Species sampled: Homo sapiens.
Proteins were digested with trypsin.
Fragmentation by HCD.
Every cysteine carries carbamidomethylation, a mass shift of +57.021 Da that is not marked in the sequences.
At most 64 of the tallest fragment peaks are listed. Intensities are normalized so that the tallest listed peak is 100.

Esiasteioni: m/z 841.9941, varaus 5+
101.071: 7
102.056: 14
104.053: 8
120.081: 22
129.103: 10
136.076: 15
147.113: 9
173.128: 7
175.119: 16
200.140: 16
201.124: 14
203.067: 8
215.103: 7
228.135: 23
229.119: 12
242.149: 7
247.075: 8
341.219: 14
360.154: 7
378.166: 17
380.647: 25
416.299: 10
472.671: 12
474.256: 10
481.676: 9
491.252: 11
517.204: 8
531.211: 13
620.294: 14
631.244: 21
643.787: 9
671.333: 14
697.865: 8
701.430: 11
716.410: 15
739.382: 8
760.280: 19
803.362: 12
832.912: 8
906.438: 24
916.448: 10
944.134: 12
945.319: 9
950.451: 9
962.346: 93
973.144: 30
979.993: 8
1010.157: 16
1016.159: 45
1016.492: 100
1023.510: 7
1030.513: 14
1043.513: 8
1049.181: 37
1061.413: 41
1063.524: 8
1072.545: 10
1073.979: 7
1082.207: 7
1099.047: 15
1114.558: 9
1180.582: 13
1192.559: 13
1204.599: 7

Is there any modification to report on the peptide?
Yes, the peptide bears carbamylation on the N-terminus.

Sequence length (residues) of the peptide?
The peptide is 36 residues long.

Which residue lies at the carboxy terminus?
Arginine [R].

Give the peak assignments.
| m/z | ion |
|---|---|
| 175.119 | y1 +R |
| 416.299 | y3 +KL |
| 701.430 | y6 +LGD |
| 1204.599 | y10 |
| 671.333 | y11^2 +H |
| 979.993 | y17^2 |
| 1030.513 | y18^2 +T |
| 1099.047 | y19^2 +H |
| 1180.582 | y20^2 +Y |
| 906.438 | y23^3 +DEI |
| 944.134 | y24^3 +L |
| 973.144 | y25^3 +S |
| 1016.159 | y26^3 +E |
| 1049.181 | y27^3 +V |
| 1082.207 | y28^3 +V |
| 517.204 | b4 |
| 631.244 | b5 +N |
| 760.280 | b6 +E |
| 380.647 | b6^2 |
| 962.346 | b8 +SD |
| 481.676 | b8^2 |
| 1061.413 | b9 +V |
| 531.211 | b9^2 |
| 200.140 | y3-17^2 |
| 945.319 | b8-17 |
| 472.671 | b8-18^2 |
| 173.128 | int. SL-28 |
| 201.124 | int. SL |
| 203.067 | int. DS |
| 215.103 | int. DV |
| 229.119 | int. VE |
| 242.149 | int. QI |
| 101.071 | Q immonium |
| 102.056 | E immonium |
| 104.053 | M immonium |
| 120.081 | F immonium |
| 136.076 | Y immonium |
| 1016.492 | y26^3 isotope |

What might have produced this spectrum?
[+43.0058]-RDDSNESDVVESLDEIYHTGTFAQIHEMQDLGDKLR
Estimated confidence: near certain, 99%

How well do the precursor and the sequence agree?
The mass error is +2.3 ppm, as the calculated m/z is 841.9921.